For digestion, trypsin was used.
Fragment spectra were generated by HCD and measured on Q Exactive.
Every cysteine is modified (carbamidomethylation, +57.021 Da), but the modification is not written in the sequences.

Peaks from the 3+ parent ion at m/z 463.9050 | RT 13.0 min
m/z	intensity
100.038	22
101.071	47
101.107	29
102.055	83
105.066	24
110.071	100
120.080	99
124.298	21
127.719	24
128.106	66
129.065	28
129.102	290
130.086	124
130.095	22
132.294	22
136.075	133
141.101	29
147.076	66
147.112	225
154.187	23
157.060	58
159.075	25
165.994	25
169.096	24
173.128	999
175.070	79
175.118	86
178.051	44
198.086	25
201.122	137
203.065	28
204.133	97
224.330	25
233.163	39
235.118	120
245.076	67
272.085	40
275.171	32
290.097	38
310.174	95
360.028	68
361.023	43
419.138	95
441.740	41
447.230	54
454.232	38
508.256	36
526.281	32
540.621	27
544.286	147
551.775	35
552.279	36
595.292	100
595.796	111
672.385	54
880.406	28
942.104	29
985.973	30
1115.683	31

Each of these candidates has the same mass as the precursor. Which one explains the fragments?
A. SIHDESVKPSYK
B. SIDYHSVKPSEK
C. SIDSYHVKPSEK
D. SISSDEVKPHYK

D; SISSDEVKPHYK.

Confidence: confident
Assignments: 101.11 Imm-K, 102.06 Imm-E, 110.07 Imm-H, 129.10 y1-H2O, 130.09 y1-NH3, 136.08 Imm-Y, 147.08 y2-NH3^2+, 147.11 y1, 157.06 internal SS-H2O, 173.13 a2, 175.07 internal SS, 201.12 b2, 203.07 internal SD, 235.12 internal PH, 245.08 internal DE, 272.09 internal SSD-H2O, 290.10 internal SSD, 310.17 y2, 419.14 internal SSDE, 441.74 y7-H2O^2+, 447.23 y3, 508.26 y8^2+, 544.29 y4, 551.78 y9^2+, 552.28 y9^2+ isotope, 595.29 y10^2+, 595.80 y10^2+ isotope, 672.39 y5